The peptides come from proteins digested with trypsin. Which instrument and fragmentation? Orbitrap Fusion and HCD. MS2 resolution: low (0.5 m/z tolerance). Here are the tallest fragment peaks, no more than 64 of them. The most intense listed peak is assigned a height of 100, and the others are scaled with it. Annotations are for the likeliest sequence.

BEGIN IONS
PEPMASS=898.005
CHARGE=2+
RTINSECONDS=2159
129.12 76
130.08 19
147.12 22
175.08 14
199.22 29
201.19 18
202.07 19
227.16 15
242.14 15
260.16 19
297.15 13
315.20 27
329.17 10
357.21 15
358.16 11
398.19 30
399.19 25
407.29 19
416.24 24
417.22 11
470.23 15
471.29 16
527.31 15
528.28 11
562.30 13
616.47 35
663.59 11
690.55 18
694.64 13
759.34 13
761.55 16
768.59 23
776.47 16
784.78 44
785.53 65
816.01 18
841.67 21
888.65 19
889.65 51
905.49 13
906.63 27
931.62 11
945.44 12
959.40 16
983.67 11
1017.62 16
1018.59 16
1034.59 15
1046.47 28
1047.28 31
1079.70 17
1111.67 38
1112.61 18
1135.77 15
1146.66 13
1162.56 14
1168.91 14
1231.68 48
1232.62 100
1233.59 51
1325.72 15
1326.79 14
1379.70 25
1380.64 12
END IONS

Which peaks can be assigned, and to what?
147.12 y(1)
260.16 y(2)
407.29 y(3)
906.63 y(7)
1034.59 y(8)
1162.56 y(9)
1325.72 y(10)
663.59 y(10)++
784.78 y(12)++
841.67 y(13)++
227.16 b(2)
470.23 b(4)
761.55 b(6)
1017.62 b(8)
1146.66 b(9)
768.59 b(12)++
129.12 y(1)-H2O
242.14 y(2)-H2O
616.47 b(5)-NH3
199.22 a(2)
1326.79 y(10) isotope

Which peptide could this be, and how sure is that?
LIKDYQQKEIEFLK [confident]

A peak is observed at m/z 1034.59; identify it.
Peak m/z 1034.59 -> y(8): the last 8 residues (QKEIEFLK), charge 1+.

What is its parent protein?
Neurabin-2 (Ppp1r9b, Q6R891), residues 761 to 774.

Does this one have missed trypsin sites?
2 left uncut: after K3 and K8.